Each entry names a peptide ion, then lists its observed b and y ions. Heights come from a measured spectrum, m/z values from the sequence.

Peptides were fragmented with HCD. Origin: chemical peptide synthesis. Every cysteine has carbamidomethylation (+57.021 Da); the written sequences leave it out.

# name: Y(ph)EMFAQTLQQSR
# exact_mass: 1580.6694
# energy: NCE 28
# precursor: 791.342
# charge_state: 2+
Peak          m/z           intensidad    asignación
-------------------------------------------------------
1             175.12        0.09          y1
2             262.15        0.15          y2
3             373.08        0.99          b2
4             390.21        0.22          y3
5             504.12        0.38          b3
6             518.27        0.32          y4
7             539.79        0.05          y9++
8             631.35        0.29          y5
9             651.19        0.10          b4
10            722.23        0.11          b5
11            732.40        0.58          y6
12            850.28        0.03          b6
13            860.46        0.66          y7
14            931.50        1.00          y8
15            951.33        0.02          b7
16            1078.56       0.64          y9
17            1209.60       0.27          y10

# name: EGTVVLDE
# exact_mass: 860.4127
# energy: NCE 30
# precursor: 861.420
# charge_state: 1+
Peak          m/z           intensidad    asignación
-------------------------------------------------------
1             263.09        0.48          y2
2             288.12        0.64          b3
3             376.17        0.20          y3
4             387.19        1.00          b4
5             475.24        0.30          y4
6             486.26        0.60          b5
7             599.34        0.12          b6

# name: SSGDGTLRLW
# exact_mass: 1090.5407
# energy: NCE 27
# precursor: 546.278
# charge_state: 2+
Peak          m/z           intensidad    asignación
-------------------------------------------------------
1             175.07        0.47          b2
2             205.10        0.26          y1
3             232.09        0.03          b3
4             318.18        0.14          y2
5             347.12        0.20          b4
6             373.22        0.02          y6++
7             387.69        0.03          b8++
8             404.14        0.03          b5
9             430.73        0.02          y7++
10            444.23        0.02          b9++
11            459.25        0.05          y8++
12            474.28        0.22          y3
13            502.76        0.07          y9++
14            505.19        0.02          b6
15            587.37        0.35          y4
16            688.41        0.20          y5
17            745.44        0.66          y6
18            774.37        0.17          b8
19            860.46        0.31          y7
20            887.46        0.24          b9
21            917.48        1.00          y8
22            1004.52       0.06          y9

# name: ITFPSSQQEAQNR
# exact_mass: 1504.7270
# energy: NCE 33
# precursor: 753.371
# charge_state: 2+
Peak          m/z           intensidad    asignación
-------------------------------------------------------
1             175.12        0.06          y1
2             215.14        0.15          b2
3             289.16        0.07          y2
4             417.22        0.07          y3
5             480.73        0.02          y8++
6             488.26        0.20          y4
7             524.24        0.02          y9++
8             572.77        1.00          y10++
9             617.30        0.17          y5
10            646.30        0.38          y11++
11            745.36        0.26          y6
12            873.42        0.15          y7
13            960.45        0.22          y8
14            1047.48       0.32          y9
15            1144.53       0.84          y10
16            1291.60       0.12          y11
17            1392.65       0.02          y12

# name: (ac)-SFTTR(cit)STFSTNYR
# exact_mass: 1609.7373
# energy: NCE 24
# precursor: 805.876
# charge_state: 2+
Peak          m/z           intensidad    asignación
-------------------------------------------------------
1             175.12        0.07          y1
2             277.12        0.07          b2
3             338.18        0.11          y2
4             378.17        0.29          b3
5             452.23        0.12          y3
6             479.21        0.17          b4
7             553.27        0.19          y4
8             566.77        0.06          y9++
9             617.30        0.10          y10++
10            636.30        0.08          b5
11            637.29        0.02          b11++
12            640.30        0.54          y5
13            667.82        0.11          y11++
14            723.33        0.09          b6
15            741.35        0.08          y12++
16            787.37        0.44          y6
17            888.42        0.38          y7
18            975.45        1.00          y8
19            1132.54       0.25          y9
20            1233.59       0.14          y10
21            1334.63       0.02          y11

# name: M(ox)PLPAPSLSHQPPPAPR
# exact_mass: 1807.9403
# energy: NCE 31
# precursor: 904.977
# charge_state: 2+
Peak          m/z           intensidad    asignación
-------------------------------------------------------
1             175.12        0.03          y1
2             245.10        0.39          b2
3             272.17        0.06          y2
4             358.18        0.50          b3
5             440.26        0.03          y4
6             450.25        0.01          y8++
7             455.23        0.03          b4
8             526.27        0.08          b5
9             537.31        0.11          y5
10            634.37        0.56          y6
11            642.35        0.23          y12++
12            677.86        0.05          y13++
13            726.39        0.45          y14++
14            762.43        0.07          y7
15            782.93        0.11          y15++
16            823.44        0.01          b8
17            831.46        0.04          y16++
18            899.48        0.07          y8
19            910.47        0.01          b9
20            986.52        0.08          y9
21            1047.53       0.02          b10
22            1099.60       0.02          y10
23            1175.59       0.04          b11
24            1186.63       0.04          y11
25            1283.69       0.45          y12
26            1354.72       0.08          y13
27            1451.78       1.00          y14
28            1564.86       0.06          y15

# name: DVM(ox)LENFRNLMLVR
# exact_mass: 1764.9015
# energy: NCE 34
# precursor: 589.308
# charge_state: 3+
Peak          m/z           intensidad    asignación
-------------------------------------------------------
1             175.12        0.38          y1
2             215.10        0.29          b2
3             274.19        0.04          y2
4             362.14        0.21          b3
5             387.27        0.05          y3
6             451.27        0.05          y7++
7             518.31        0.06          y4
8             524.81        0.09          y8++
9             581.83        0.29          y9++
10            631.40        0.03          y5
11            646.35        0.60          y10++
12            702.89        1.00          y11++
13            776.41        0.78          y12++

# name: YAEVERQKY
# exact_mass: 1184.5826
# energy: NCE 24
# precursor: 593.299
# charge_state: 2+
Peak          m/z           intensidad    asignación
-------------------------------------------------------
1             182.08        0.04          y1
2             235.11        0.47          b2
3             310.18        0.05          y2
4             364.15        0.36          b3
5             438.23        0.04          y3
6             463.22        0.09          b4
7             476.25        0.43          y7++
8             502.76        1.00          b8++
9             511.77        0.73          y8++
10            592.26        0.10          b5
11            594.34        0.21          y4
12            723.38        0.28          y5
13            748.36        0.07          b6
14            822.45        0.25          y6
15            876.42        0.14          b7
16            951.49        0.39          y7
17            1004.52       0.05          b8
18            1022.53       0.10          y8

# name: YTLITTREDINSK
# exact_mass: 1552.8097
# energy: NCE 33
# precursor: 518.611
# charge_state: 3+
Peak          m/z           intensidad    asignación
-------------------------------------------------------
1             147.11        0.11          y1
2             234.14        0.21          y2
3             265.12        0.18          b2
4             348.19        0.12          y3
5             378.20        0.01          b3
6             461.27        0.12          y4
7             481.75        0.04          y8++
8             532.27        0.39          y9++
9             576.30        0.03          y5
10            588.81        0.53          y10++
11            645.36        1.00          y11++
12            695.88        0.52          y12++
13            705.34        0.03          y6
14            962.49        0.04          y8
15            1063.54       0.17          y9
16            1176.62       0.05          y10

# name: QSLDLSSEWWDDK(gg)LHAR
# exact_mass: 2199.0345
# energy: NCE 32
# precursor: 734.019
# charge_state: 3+
Peak          m/z           intensidad    asignación
-------------------------------------------------------
1             175.12        0.34          y1
2             216.10        0.22          b2
3             246.16        0.39          y2
4             329.18        0.07          b3
5             369.72        0.08          y5++
6             383.21        0.63          y3
7             427.24        0.07          y6++
8             444.21        0.05          b4
9             484.75        0.07          y7++
10            496.30        0.33          y4
11            577.79        0.30          y8++
12            670.83        0.36          y9++
13            735.35        0.13          y10++
14            738.44        0.37          y5
15            778.87        0.31          y11++
16            822.38        0.40          y12++
17            853.46        0.42          y6
18            878.92        0.17          y13++
19            936.44        0.23          y14++
20            968.49        1.00          y7
21            1036.50       0.10          y16++
22            1154.57       0.82          y8
23            1340.65       0.26          y9

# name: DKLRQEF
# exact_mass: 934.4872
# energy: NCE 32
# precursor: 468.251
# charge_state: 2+
Peak          m/z           intensidad    asignación
-------------------------------------------------------
1             166.09        0.34          y1
2             244.13        0.12          b2
3             321.19        0.05          b5++
4             357.21        0.05          b3
5             385.71        0.15          b6++
6             410.74        0.20          y6++
7             513.31        0.07          b4
8             579.29        0.36          y4
9             641.37        0.07          b5
10            692.37        1.00          y5
11            770.42        0.14          b6

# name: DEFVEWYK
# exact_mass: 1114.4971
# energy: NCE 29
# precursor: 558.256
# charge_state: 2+
Peak          m/z           intensidad    asignación
-------------------------------------------------------
1             147.11        0.16          y1
2             245.08        1.00          b2
3             310.18        0.20          y2
4             362.69        0.02          y5++
5             392.15        0.26          b3
6             436.22        0.11          y6++
7             491.21        0.04          b4
8             496.26        0.25          y3
9             625.30        0.57          y4
10            724.37        0.58          y5
11            871.43        0.92          y6

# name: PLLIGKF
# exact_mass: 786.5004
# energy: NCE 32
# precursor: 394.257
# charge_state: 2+
Peak          m/z           intensidad    asignación
-------------------------------------------------------
1             166.09        0.58          y1
2             211.14        1.00          b2
3             294.18        0.32          y2
4             324.23        0.40          b3
5             351.20        0.73          y3
6             464.29        0.33          y4
7             577.37        0.33          y5
8             690.45        0.16          y6

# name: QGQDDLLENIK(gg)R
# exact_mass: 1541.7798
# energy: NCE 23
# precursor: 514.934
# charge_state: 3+
Peak          m/z           intensidad    asignación
-------------------------------------------------------
1             175.12        0.26          y1
2             186.09        0.10          b2
3             209.13        0.07          y2++
4             265.67        0.11          y3++
5             322.70        0.35          y4++
6             387.22        0.61          y5++
7             417.26        0.84          y2
8             443.76        0.66          y6++
9             500.30        0.35          y7++
10            530.34        0.33          y3
11            544.20        0.29          b5
12            557.81        0.30          y8++
13            615.33        0.46          y9++
14            644.38        1.00          y4
15            657.28        0.91          b6
16            770.37        0.33          b7
17            773.43        0.99          y5
18            886.51        0.18          y6
19            899.41        0.15          b8
20            1013.45       0.15          b9